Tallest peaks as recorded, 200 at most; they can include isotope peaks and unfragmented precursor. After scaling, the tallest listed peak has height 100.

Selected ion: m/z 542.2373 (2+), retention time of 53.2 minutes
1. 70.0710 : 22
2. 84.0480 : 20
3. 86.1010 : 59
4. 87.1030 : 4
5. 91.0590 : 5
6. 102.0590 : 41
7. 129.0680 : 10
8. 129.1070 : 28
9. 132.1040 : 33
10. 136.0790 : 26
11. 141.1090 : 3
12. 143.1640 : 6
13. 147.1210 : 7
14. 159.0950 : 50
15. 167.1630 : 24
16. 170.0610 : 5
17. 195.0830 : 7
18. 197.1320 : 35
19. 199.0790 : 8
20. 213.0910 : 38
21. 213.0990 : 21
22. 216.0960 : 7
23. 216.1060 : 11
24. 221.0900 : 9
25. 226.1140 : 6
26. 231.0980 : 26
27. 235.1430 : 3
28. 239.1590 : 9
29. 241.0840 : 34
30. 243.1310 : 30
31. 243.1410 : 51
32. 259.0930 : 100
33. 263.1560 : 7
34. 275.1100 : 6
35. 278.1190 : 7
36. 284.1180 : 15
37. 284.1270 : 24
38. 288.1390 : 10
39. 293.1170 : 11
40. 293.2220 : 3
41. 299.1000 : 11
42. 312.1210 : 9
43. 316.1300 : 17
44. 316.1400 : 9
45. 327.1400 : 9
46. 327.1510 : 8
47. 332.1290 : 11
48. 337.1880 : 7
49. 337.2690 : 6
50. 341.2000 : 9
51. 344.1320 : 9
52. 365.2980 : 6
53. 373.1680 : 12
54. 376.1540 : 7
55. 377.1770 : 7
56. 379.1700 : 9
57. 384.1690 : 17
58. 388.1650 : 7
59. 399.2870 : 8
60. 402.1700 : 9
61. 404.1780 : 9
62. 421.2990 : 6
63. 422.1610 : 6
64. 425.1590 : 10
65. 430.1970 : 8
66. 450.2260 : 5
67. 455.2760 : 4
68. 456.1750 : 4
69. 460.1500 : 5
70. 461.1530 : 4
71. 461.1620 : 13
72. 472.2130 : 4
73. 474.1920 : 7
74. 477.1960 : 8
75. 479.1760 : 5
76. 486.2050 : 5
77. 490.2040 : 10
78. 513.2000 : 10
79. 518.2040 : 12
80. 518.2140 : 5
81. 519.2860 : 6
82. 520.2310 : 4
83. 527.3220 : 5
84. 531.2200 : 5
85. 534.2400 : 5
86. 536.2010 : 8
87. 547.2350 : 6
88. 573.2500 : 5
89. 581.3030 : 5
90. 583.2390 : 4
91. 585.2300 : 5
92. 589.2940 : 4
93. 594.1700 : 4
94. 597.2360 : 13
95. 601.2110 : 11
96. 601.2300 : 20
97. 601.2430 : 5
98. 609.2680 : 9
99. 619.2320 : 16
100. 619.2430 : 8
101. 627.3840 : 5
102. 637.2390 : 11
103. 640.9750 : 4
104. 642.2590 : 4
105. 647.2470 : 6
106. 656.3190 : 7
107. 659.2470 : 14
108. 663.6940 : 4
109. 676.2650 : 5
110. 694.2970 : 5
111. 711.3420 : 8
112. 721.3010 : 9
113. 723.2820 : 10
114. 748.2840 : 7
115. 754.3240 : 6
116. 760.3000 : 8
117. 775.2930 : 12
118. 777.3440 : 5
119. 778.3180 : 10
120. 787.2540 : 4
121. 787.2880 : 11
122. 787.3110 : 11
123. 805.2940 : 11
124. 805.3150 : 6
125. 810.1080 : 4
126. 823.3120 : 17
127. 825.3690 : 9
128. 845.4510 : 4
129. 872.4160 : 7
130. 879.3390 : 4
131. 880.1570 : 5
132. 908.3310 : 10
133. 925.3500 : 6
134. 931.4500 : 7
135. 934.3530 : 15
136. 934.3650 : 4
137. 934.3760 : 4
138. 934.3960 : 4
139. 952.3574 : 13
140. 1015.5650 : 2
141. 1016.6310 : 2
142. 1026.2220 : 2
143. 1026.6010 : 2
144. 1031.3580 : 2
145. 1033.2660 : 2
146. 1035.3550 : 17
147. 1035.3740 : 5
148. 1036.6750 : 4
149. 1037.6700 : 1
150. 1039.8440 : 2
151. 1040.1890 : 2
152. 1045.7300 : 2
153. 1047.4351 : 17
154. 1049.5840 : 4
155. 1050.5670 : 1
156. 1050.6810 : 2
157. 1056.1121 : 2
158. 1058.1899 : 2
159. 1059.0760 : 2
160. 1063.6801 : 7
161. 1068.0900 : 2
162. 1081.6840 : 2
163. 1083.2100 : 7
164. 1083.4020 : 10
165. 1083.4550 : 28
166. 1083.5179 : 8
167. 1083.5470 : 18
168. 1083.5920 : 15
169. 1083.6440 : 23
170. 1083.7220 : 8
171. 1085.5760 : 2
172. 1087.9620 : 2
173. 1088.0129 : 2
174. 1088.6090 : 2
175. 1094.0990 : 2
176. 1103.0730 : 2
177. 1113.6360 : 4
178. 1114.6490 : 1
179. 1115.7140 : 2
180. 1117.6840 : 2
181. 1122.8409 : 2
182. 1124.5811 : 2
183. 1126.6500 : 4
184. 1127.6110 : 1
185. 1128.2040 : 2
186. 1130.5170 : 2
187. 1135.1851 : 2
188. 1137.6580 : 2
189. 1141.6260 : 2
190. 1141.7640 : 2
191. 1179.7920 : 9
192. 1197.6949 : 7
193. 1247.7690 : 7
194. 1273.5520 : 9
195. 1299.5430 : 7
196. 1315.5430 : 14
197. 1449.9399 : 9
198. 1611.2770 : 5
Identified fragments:
| m/z | ion |
|---|---|
| 132.1040 | y1 |
| 216.0960 | internal GGT |
| 231.0980 | a2 |
| 241.0840 | b2-H2O |
| 243.1310 | y2-H2O |
| 259.0930 | b2 |
| 402.1700 | internal GGTW |
| 461.1620 | b4-H2O |
| 474.1920 | internal GTWE |
| 479.1760 | b4 |
| 536.2010 | b5 |
| 619.2320 | b6-H2O |
| 637.2390 | b6 |
| 805.3150 | b7-H2O |
| 823.3120 | b7 |
| 825.3690 | y7 |
| 934.3530 | b8-H2O |
| 952.3574 | b8 |
| 1083.4550 | precursor |
Proposed peptide: EEYGGTWEL
Estimated confidence: very strong, 99%
Mods: none | Formula: C49H66N10O18 | Share of listed intensity explained: 20% | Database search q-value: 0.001 | Taxon: Homo sapiens | Residues whose order the peaks leave open: Y3-G4

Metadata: The sample originates from Homo sapiens. Sample conditions: strain: LCL 721.220; material: B-lymphoblast cell line; genotype: HLA-B*44:05 with tapasin; extract: MHC class I immunoaffinity purified peptides, acid eluted; fraction: 2. Keep in mind that nobody digested this sample with a protease before measuring it. Mass spectrometer: TripleTOF 5600.